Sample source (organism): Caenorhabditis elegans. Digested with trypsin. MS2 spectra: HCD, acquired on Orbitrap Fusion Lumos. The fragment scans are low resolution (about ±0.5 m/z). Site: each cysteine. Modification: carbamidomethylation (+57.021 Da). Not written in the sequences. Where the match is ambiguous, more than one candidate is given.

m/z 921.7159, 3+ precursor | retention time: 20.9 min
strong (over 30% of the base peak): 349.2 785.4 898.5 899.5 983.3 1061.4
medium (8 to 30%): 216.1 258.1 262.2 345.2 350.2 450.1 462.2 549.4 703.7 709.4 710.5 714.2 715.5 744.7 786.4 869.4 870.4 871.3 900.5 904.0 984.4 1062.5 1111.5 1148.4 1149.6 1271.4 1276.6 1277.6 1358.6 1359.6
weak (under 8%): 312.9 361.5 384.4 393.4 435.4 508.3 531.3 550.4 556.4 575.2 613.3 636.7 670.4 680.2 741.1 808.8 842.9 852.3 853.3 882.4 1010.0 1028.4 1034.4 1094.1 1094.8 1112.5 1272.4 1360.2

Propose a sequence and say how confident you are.
[Gln->pyro-Glu]-QACRNTAIYSQESCQNCCSISSR
Conf.: 99%

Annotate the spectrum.
y2 (262.2); y3 (349.2); y3 iso1 (350.2); b7(2+) (393.4); y7(2+) (435.4); b8(2+) (450.1); y4 (462.2); y5 (549.4); y5 iso1 (550.4); y9(2+) (556.4); b5 (613.3); b12(2+) (703.7); y6 (709.4); y6 iso1 (710.5); b6 (714.2); y12(2+) (744.7); b7 (785.4); b7 iso1 (786.4); y14-H2O(2+) (842.9); y7 (869.4); b8 (898.5); b8 iso1 (899.5); y8 (983.3); y8 iso1 (984.4); b9 (1061.4); b9 iso1 (1062.5); y9 (1111.5); y9 iso1 (1112.5); y10 (1271.4); y10 iso1 (1272.4); b11 (1276.6); b11 iso1 (1277.6); y11 (1358.6); y11 iso1 (1359.6)

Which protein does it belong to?
Secreted protein (perm-2, O44145), residues 132 to 154.